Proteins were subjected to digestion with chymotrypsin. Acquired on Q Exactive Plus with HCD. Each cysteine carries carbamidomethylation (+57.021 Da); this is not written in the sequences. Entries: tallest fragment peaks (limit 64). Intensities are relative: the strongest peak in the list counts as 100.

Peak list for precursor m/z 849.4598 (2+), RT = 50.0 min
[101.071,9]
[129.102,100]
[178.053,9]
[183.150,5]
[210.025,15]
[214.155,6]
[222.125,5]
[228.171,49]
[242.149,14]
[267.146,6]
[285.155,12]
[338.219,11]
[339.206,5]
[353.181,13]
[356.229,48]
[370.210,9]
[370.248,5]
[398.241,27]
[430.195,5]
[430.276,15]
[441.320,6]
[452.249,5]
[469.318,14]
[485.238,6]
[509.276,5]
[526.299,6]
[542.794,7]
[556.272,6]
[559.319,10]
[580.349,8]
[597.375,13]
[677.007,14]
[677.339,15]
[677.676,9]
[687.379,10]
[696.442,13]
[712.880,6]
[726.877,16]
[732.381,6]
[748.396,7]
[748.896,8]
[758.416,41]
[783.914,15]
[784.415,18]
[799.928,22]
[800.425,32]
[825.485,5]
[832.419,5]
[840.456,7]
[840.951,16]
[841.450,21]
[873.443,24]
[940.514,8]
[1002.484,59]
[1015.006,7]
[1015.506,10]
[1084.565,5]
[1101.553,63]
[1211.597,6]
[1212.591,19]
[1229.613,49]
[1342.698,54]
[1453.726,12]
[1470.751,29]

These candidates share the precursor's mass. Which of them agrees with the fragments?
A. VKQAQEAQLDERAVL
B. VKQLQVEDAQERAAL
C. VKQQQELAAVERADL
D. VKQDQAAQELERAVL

It's B: VKQLQVEDAQERAAL. Looking at matched b and y ions, we get 6 for A, 21 for B, 6 for C and 6 for D.

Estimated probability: 99%
Explained peaks:
430.276 y4
559.319 y5
687.379 y6
758.416 y7
873.443 y8
1002.484 y9
1101.553 y10
1229.613 y11
1342.698 y12
1470.751 y13
799.928 y14^2+
228.171 b2
356.229 b3
469.318 b4
597.375 b5
696.442 b6
825.485 b7
940.514 b8
712.880 b12^2+
748.396 b13^2+
783.914 b14^2+
1211.597 y11-18
1212.591 y11-17
1453.726 y13-17
726.877 y13-18^2+
338.219 b3-18
339.206 b3-17
580.349 b5-17
441.320 a4
840.456 precursor-18^2+
840.951 precursor-17^2+
214.155 internal QL-28
242.149 internal QL
370.210 internal QLQ
101.071 immonium Q
748.896 b13^2+ M+1
784.415 b14^2+ M+1
800.425 y14^2+ M+1
841.450 precursor-17^2+ M+1